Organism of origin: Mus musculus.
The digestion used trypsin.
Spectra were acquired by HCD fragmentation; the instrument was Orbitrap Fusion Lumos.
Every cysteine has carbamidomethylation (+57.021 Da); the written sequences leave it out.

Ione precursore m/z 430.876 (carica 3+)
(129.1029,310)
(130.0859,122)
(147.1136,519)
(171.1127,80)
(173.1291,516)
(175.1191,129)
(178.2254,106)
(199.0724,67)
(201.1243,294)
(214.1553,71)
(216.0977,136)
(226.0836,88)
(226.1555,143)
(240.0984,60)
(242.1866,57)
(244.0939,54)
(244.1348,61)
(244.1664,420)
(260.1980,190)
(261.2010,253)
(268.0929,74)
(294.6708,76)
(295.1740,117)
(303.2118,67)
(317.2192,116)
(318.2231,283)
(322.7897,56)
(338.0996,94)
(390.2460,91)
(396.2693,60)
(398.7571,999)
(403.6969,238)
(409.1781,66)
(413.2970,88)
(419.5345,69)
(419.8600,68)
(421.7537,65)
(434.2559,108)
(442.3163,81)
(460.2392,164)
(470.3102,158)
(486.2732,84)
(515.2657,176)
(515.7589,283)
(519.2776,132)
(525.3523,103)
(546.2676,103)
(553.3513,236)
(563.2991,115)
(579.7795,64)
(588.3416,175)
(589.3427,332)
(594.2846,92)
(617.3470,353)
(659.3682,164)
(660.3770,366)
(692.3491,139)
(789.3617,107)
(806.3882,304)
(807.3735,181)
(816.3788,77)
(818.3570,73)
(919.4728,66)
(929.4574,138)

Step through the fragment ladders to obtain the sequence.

The 3+ precursor at m/z 430.876 corresponds to a neutral mass of 1289.606 Da.

Series: y; read from: C-terminus; start: water plus a proton (19.018):
y1 175.1191: +156.1013 = R
y2 303.2118: +128.0927 = K
y3 434.2559: +131.0441 = M
y4 563.2991: +129.0432 = E
y5 692.3491: +129.0500 = E
y6 806.3882: +114.0391 = N
y7 919.4728: +113.0846 = L/I
Taking the last y ion from MH+ leaves 371.14 = a gap (residues unknown)

These singly charged ions give only part of the sequence: [gap 371.14]LNEEMKR. Mass does not tell L from I, so L stands for either.

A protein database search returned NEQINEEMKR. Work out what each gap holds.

The gap of 371.14 is NEQ, calculated 371.144.
Whole peptide: calculated 1289.603 Da, measured 1289.606.

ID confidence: secure
Assigned peaks: [(175.1191, "y1+"), (303.2118, "y2+"), (434.2559, "y3+"), (563.2991, "y4+"), (692.3491, "y5+"), (806.3882, "y6+"), (403.6969, "y6++"), (919.4728, "y7+"), (460.2392, "y7++"), (244.0939, "b2+"), (546.2676, "y4-NH3+"), (789.3617, "y6-NH3+"), (515.2657, "y8-H2O++"), (515.7589, "y8-NH3++"), (579.7795, "y9-H2O++"), (226.0836, "b2-H2O+"), (216.0977, "a2+")]